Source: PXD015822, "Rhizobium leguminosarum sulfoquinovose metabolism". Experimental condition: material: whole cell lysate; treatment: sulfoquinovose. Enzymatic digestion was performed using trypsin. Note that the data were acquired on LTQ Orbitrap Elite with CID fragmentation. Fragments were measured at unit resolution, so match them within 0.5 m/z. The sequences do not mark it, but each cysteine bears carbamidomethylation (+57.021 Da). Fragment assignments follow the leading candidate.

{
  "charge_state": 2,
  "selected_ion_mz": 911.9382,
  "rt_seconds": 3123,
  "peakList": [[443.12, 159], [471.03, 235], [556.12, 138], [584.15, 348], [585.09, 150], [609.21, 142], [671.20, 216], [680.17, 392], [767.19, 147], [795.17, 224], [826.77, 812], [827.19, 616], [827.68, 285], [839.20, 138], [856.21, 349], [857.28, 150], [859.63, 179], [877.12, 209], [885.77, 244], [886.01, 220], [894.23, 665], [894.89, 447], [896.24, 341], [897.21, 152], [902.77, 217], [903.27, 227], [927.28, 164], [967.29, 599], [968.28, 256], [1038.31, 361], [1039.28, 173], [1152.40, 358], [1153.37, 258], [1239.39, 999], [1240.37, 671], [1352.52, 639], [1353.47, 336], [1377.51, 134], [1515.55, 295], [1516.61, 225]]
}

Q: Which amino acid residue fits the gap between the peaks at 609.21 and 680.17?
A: Taking the difference yields 70.96, in agreement with alanine (A), residue mass 71.04.

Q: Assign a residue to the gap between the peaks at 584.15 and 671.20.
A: The spacing of 87.05 matches serine (S), whose residue mass is 87.03.

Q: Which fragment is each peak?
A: a4 = 443.12 | b4 = 471.03 | a5 = 556.12 | b5 = 584.15 | b5 isotope = 585.09 | y5 = 609.21 | b6 = 671.20 | y6 = 680.17 | b7-H2O = 767.19 | y7 = 795.17 | y15^2+ = 826.77 | b8-NH3 = 839.20 | b8 = 856.21 | b8 isotope = 857.28 | y8 = 896.24 | y8 isotope = 897.21 | precursor-H2O^2+ = 902.77 | b9 = 927.28 | y9 = 967.29 | y9 isotope = 968.28 | y10 = 1038.31 | y10 isotope = 1039.28 | y11 = 1152.40 | y11 isotope = 1153.37 | y12 = 1239.39 | y12 isotope = 1240.37 | y13 = 1352.52 | y13 isotope = 1353.47 | b13 = 1377.51 | y14 = 1515.55 | y14 isotope = 1516.61

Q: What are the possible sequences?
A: GLHYLSNAATDAYEAAR (0.99)

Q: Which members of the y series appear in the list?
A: y5, y6, y7, y8, y9, y10, y11, y12, y13, y14 and y15.

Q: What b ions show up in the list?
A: b4, b5, b6, b8, b9 and b13.